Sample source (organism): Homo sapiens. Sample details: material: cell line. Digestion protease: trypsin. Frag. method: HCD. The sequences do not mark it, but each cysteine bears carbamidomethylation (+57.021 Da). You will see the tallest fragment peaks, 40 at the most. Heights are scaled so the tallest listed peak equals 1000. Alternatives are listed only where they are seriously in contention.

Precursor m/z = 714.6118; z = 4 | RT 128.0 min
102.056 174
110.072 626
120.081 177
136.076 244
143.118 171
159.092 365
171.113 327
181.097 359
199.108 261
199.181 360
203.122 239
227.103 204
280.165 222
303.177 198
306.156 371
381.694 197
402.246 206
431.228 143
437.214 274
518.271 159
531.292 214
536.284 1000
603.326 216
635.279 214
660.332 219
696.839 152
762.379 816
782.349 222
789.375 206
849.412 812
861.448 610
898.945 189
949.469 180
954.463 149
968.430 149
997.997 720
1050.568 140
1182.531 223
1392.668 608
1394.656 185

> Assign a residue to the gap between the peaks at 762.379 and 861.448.
The distance between the peaks is 99.069, which fits the residue mass of valine (V), 99.068.

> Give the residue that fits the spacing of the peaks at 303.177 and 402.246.
The spacing of 99.069 matches valine (V), whose residue mass is 99.068.

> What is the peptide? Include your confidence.
AN(deam)HLVPEVPTVPAHPLTYEEEEVAGR 99%

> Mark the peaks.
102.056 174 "immonium E"
110.072 626 "immonium H"
120.081 177 "?"
136.076 244 "immonium Y"
143.118 171 "VA-CO internal"
159.092 365 "?"
171.113 327 "VA internal"
181.097 359 "PT-H2O internal"
199.108 261 "PT internal"
199.181 360 "?"
203.122 239 "?"
227.103 204 "PE internal"
280.165 222 "?"
303.177 198 "y3+"
306.156 371 "PAH internal"
381.694 197 "b7++"
402.246 206 "y4+"
431.228 143 "b8++"
437.214 274 "b4+"
518.271 159 "b5-H2O+"
531.292 214 "y5+"
536.284 1000 "b5+"
603.326 216 "PTVPAH internal"
635.279 214 "?"
660.332 219 "y6+"
696.839 152 "y12++"
762.379 816 "b7+"
782.349 222 "?"
789.375 206 "y7+"
849.412 812 "y15++"
861.448 610 "b8+"
898.945 189 "y16++"
949.469 180 "y17++"
954.463 149 "?"
968.430 149 "?"
997.997 720 "y18++"
1050.568 140 "?"
1182.531 223 "y10+"
1392.668 608 "y12+"
1394.656 185 "?"

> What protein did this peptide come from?
Zinc finger and BTB domain-containing protein 7B (ZBTB7B, O15156), residues 216 to 241.

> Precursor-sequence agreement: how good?
Compared with the calculated m/z (714.6107), the error amounts to +1.5 ppm.

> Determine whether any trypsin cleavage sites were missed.
No site was missed.

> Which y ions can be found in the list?
y3, y4, y5, y6, y7, y10, y12, y15, y16, y17 and y18.